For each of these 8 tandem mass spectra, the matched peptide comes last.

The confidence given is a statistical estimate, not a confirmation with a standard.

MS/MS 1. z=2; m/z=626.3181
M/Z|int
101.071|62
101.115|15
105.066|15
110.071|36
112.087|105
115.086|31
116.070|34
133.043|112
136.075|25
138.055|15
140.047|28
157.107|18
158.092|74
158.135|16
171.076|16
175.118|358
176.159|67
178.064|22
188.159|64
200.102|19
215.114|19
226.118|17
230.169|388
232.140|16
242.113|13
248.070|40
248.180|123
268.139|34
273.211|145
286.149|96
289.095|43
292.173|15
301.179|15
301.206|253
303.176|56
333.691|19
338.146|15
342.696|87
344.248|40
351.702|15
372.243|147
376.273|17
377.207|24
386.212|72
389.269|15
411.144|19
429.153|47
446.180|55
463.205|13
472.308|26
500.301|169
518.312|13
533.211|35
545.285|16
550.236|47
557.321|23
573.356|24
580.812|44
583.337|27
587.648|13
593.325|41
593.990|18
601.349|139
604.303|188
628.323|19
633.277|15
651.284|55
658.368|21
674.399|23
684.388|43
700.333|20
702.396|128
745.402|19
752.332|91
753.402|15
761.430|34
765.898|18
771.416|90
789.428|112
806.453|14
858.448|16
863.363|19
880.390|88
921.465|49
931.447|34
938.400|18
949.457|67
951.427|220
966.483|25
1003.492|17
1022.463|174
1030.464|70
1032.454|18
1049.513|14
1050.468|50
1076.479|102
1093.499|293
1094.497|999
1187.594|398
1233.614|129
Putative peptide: [+229.1629]-AAQTTSC[+57.0215]QR (0.99)
Fragment ions:
175.118  y1+
303.176  y2+
463.205  y3+
550.236  y4+
651.284  y5+
752.332  y6+
880.390  y7+
951.427  y8+
301.206  b1+
372.243  b2+
500.301  b3+
601.349  b4+
702.396  b5+
789.428  b6+
949.457  b7+
157.107  y1-H2O+
158.092  y1-NH3+
286.149  y2-NH3+
446.180  y3-NH3+
533.211  y4-NH3+
633.277  y5-H2O+
863.363  y7-NH3+
583.337  b4-H2O+
684.388  b5-H2O+
771.416  b6-H2O+
931.447  b7-H2O+
273.211  a1+
344.248  a2+
472.308  a3+
573.356  a4+
674.399  a5+
761.430  a6+
921.465  a7+
101.071  imm Q
112.087  imm R-NH3
133.043  imm C(cam)
230.169  intact tag

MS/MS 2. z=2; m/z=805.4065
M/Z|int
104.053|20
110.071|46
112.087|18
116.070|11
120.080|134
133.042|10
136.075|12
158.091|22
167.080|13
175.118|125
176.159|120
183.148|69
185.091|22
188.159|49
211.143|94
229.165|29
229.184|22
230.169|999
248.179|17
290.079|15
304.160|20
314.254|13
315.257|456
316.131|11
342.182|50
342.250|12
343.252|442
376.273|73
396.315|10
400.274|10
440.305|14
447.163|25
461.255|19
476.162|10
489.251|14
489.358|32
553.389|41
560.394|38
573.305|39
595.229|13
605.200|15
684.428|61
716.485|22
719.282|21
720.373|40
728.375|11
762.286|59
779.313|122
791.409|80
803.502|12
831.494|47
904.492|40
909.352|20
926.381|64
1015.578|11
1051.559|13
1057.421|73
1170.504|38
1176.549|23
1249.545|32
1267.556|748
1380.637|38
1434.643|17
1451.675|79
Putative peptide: [+229.1629]-IPLMFPSMC[+57.0215]ER (0.99)
Fragment ions:
175.118  y1+
304.160  y2+
595.229  y4+
779.313  y6+
926.381  y7+
1057.421  y8+
1170.504  y9+
1267.556  y10+
343.252  b1+
440.305  b2+
553.389  b3+
684.428  b4+
831.494  b5+
1015.578  b7+
158.091  y1-NH3+
447.163  y3-NH3+
762.286  y6-NH3+
909.352  y7-NH3+
1249.545  y10-H2O+
315.257  a1+
803.502  a5+
167.080  int(PS-H2O)
183.148  int(PL-CO)
185.091  int(PS)
211.143  int(PL)
290.079  int(C[+57.0215]E)
316.131  int(PSM)
342.182  int(PLM)
476.162  int(PSMC[+57.0215])
489.251  int(PLMF)
605.200  int(PSMC[+57.0215]E)
104.053  imm M
112.087  imm R-NH3
120.080  imm F
133.042  imm C(cam)
230.169  intact tag

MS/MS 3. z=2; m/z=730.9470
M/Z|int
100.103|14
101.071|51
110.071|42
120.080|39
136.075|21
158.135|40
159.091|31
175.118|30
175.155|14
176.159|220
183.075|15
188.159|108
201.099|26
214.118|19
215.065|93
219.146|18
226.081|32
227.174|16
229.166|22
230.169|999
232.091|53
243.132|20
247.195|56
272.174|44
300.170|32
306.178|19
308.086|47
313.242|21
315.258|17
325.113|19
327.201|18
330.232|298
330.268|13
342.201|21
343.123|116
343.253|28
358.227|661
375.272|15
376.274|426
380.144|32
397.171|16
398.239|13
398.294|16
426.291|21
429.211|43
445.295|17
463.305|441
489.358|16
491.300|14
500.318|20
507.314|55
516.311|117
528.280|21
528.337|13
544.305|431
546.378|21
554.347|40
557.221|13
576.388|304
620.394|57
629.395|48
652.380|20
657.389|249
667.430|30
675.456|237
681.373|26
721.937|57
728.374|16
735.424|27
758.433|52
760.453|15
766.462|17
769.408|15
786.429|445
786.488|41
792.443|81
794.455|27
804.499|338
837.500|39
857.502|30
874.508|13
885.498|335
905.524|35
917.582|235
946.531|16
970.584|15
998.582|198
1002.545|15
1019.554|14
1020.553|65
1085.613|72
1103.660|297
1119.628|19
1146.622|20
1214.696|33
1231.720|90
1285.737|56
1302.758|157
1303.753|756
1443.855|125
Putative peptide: [+229.1629]-QWIEVISK[+229.1629] (0.99)
Fragment ions:
376.274  y1+
463.305  y2+
576.388  y3+
675.456  y4+
804.499  y5+
917.582  y6+
1103.660  y7+
358.227  b1+
544.305  b2+
657.389  b3+
786.429  b4+
885.498  b5+
998.582  b6+
1085.613  b7+
445.295  y2-H2O+
786.488  y5-H2O+
769.408  b4-NH3+
330.232  a1+
516.311  a2+
629.395  a3+
758.433  a4+
857.502  a5+
970.584  a6+
721.937  prec-H2O++
243.132  int(IE)
272.174  int(WI-CO)
300.170  int(WI)
342.201  int(IEV)
429.211  int(WIE)
528.280  int(WIEV)
101.071  imm Q
159.091  imm W
230.169  intact tag

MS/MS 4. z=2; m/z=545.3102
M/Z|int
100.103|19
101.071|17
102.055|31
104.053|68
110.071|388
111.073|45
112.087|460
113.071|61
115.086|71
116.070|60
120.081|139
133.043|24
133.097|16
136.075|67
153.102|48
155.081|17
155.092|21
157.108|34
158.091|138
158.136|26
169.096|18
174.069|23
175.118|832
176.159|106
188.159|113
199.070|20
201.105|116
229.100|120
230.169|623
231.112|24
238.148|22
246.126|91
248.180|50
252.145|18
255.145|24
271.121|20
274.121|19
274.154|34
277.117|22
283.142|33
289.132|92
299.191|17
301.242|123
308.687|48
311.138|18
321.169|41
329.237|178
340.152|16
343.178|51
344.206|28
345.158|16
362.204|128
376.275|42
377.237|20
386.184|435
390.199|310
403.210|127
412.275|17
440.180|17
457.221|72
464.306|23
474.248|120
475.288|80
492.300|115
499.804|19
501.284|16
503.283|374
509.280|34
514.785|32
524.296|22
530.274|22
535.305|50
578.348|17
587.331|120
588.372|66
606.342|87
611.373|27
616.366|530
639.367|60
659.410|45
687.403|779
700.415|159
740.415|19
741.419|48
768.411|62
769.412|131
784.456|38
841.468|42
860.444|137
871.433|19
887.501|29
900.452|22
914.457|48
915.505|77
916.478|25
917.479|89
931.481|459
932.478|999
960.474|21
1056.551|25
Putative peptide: [+229.1629]-C[+57.0215]LLAPMR (0.99)
Fragment ions:
175.118  y1+
403.210  y3+
474.248  y4+
587.331  y5+
700.415  y6+
390.199  b1+
503.283  b2+
616.366  b3+
687.403  b4+
784.456  b5+
157.108  y1-H2O+
158.091  y1-NH3+
289.132  y2-NH3+
386.184  y3-NH3+
457.221  y4-NH3+
362.204  a1+
475.288  a2+
588.372  a3+
659.410  a4+
169.096  int(AP)
201.105  int(PM-CO)
229.100  int(PM)
104.053  imm M
112.087  imm R-NH3
133.043  imm C(cam)
230.169  intact tag

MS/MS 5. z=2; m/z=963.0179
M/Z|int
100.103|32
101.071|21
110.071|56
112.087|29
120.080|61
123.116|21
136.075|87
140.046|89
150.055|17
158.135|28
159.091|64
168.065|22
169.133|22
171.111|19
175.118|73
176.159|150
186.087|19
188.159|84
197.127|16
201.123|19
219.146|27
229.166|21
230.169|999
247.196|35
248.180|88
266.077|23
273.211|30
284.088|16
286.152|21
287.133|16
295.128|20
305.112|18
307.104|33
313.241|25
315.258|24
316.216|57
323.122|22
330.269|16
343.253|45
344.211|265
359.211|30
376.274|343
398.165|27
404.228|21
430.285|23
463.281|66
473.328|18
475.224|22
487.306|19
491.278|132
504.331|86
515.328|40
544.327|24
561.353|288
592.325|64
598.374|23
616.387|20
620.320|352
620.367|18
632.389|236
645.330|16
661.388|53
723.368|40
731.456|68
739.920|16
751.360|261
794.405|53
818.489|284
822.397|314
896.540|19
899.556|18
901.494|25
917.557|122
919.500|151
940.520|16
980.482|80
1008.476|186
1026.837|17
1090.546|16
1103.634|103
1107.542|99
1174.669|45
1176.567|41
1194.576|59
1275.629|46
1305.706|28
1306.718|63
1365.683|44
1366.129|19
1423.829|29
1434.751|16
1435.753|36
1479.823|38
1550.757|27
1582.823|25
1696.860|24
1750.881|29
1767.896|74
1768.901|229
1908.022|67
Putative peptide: [+229.1629]-NFEMAWVSVAGQK[+229.1629] (0.99)
Fragment ions:
376.274  y1+
504.331  y2+
561.353  y3+
632.389  y4+
731.456  y5+
818.489  y6+
917.557  y7+
1103.634  y8+
1174.669  y9+
1305.706  y10+
1434.751  y11+
344.211  b1+
491.278  b2+
620.320  b3+
751.360  b4+
822.397  b5+
1008.476  b6+
1107.542  b7+
1194.576  b8+
487.306  y2-NH3+
544.327  y3-NH3+
1176.567  b8-H2O+
1275.629  b9-H2O+
316.216  a1+
463.281  a2+
592.325  a3+
723.368  a4+
794.405  a5+
980.482  a6+
171.111  int(VA)
186.087  int(GQ)
286.152  int(WV)
101.071  imm Q
120.080  imm F
159.091  imm W
230.169  intact tag

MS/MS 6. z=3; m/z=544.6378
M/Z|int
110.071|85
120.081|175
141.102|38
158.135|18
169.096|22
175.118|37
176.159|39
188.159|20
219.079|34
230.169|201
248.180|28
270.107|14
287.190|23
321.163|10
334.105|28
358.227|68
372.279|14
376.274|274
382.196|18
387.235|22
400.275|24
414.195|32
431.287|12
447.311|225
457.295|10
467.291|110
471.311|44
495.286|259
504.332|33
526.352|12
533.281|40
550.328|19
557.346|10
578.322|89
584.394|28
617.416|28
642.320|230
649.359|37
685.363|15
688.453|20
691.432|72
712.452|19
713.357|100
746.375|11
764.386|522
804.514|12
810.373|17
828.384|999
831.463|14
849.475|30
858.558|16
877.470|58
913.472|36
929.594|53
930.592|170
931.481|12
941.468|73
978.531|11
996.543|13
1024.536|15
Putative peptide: [+229.1629]-QHM[+15.9949]ADLFPAK[+229.1629] (0.99)
Fragment ions:
376.274  y1+
447.311  y2+
691.432  y4+
804.514  y5+
358.227  b1+
495.286  b2+
642.320  b3+
713.357  b4+
828.384  b5+
941.468  b6+
526.352  y3-H2O+
578.322  b3-CH4SO+
649.359  b4-CH4SO+
764.386  b5-CH4SO+
810.373  b5-H2O+
877.470  b6-CH4SO+
1024.536  b7-CH4SO+
467.291  a2+
685.363  a4+
913.472  a6+
141.102  int(PA-CO)
169.096  int(PA)
219.079  int(M[+15.9949]A)
334.105  int(M[+15.9949]AD)
110.071  imm H
120.081  imm F
230.169  intact tag

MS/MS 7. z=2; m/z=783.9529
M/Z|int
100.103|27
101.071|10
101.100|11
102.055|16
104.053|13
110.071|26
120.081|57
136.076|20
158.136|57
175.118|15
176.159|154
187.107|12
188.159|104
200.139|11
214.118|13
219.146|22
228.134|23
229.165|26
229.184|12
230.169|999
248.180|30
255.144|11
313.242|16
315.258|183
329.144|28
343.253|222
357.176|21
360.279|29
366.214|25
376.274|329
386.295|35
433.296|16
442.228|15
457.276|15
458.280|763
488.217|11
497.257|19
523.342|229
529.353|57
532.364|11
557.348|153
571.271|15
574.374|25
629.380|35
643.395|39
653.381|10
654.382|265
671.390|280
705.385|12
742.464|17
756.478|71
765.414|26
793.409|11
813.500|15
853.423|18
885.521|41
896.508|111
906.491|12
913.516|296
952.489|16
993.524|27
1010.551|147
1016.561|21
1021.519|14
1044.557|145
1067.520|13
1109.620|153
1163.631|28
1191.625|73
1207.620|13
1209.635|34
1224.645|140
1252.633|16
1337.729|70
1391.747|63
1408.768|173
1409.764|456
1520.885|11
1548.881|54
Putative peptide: [+229.1629]-LDVNLEMFK[+229.1629] (0.99)
Fragment ions:
376.274  y1+
523.342  y2+
654.382  y3+
896.508  y5+
1010.551  y6+
1109.620  y7+
1224.645  y8+
343.253  b1+
458.280  b2+
557.348  b3+
671.390  b4+
913.516  b6+
1044.557  b7+
1191.625  b8+
765.414  y4-H2O+
993.524  y6-NH3+
1207.620  y8-NH3+
653.381  b4-H2O+
315.258  a1+
529.353  a3+
643.395  a4+
885.521  a6+
1016.561  a7+
1163.631  a8+
200.139  int(NL-CO)
214.118  int(VN)
228.134  int(NL)
329.144  int(DVN)
357.176  int(NLE)
442.228  int(DVNL)
488.217  int(NLEM)
102.055  imm E
104.053  imm M
120.081  imm F
230.169  intact tag

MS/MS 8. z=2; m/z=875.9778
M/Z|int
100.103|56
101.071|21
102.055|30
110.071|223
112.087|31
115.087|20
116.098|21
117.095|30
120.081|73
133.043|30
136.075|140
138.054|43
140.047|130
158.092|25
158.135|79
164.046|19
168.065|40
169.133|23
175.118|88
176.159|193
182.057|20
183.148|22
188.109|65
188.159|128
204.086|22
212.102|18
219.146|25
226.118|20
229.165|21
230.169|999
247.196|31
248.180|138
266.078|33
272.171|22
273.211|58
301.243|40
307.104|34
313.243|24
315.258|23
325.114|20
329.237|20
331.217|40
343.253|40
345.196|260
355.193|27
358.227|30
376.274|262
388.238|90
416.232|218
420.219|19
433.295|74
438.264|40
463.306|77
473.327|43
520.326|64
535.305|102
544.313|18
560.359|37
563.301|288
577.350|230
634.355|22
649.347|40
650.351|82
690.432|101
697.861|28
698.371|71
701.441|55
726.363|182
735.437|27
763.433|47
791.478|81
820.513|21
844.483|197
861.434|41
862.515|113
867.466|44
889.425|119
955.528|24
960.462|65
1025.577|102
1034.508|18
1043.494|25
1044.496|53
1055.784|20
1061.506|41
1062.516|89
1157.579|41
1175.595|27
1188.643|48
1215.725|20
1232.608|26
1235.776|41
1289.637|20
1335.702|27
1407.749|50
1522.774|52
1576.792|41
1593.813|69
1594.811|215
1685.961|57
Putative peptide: [+229.1629]-DAFYYATLGGSK[+229.1629] (0.99)
Fragment ions:
376.274  y1+
463.306  y2+
520.326  y3+
577.350  y4+
690.432  y5+
791.478  y6+
862.515  y7+
1025.577  y8+
1188.643  y9+
1335.702  y10+
345.196  b1+
416.232  b2+
563.301  b3+
726.363  b4+
889.425  b5+
960.462  b6+
1061.506  b7+
1043.494  b7-H2O+
388.238  a2+
535.305  a3+
698.371  a4+
861.434  a5+
120.081  imm F
136.075  imm Y
230.169  intact tag

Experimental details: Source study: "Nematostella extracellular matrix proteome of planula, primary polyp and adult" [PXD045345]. The sample was taken from Nematostella vectensis. Proteolysis: trypsin. The instrument was Q Exactive.